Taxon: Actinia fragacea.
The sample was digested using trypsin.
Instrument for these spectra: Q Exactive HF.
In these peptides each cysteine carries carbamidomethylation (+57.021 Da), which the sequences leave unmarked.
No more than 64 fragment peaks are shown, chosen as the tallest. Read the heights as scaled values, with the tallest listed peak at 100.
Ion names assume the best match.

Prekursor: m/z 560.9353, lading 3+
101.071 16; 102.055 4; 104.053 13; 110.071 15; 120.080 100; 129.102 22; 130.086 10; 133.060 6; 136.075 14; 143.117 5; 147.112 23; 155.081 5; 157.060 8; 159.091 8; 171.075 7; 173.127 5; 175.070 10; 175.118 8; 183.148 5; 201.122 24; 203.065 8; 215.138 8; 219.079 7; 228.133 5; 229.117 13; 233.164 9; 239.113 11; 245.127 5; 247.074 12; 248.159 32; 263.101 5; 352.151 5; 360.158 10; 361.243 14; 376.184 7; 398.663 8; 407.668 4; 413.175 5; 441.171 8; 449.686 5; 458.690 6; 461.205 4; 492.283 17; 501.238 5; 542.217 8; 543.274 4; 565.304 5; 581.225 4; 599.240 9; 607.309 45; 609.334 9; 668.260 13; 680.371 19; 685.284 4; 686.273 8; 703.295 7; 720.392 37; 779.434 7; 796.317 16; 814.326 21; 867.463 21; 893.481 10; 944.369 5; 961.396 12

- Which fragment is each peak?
  147.11 is y_1 +K, 248.16 is y_2 +T, 361.24 is y_3 +L, 492.28 is y_4 +M, 607.31 is y_5 +D, 720.39 is y_6 +L, 867.46 is y_7 +F, 203.07 is b_2 +SD, 441.17 is b_4 +TH, 542.22 is b_5 +T, 599.24 is b_6 +G, 686.27 is b_7 +S, 814.33 is b_8 +Q, 407.67 is b_8++, 961.40 is b_9 +F, 129.10 is y_1-H2O, 130.09 is y_1-NH3, 581.23 is b_6-H2O, 668.26 is b_7-H2O, 796.32 is b_8-H2O, 398.66 is b_8-H2O++, 944.37 is b_9-NH3, 175.07 is a_2, 413.18 is a_4, 201.12 is internal-LD-CO, 215.14 is internal-LT, 219.08 is internal-DM-CO, 229.12 is internal-LD, 239.11 is internal-TH, 247.07 is internal-DM, 360.16 is internal-LDM, 376.18 is internal-FLD, 461.21 is internal-DMLT, 101.07 is imm(Q), 104.05 is imm(M), 110.07 is imm(H), 120.08 is imm(F)

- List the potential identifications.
  1) SDTHTGSQFLDMLTK	99%

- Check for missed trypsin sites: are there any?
  Count: 0.

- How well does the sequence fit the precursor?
  The m/z should be 560.9348 in theory, so the error is +0.9 ppm.

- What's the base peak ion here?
  That peak, m/z 120.080, is imm(F): the immonium ion of phenylalanine.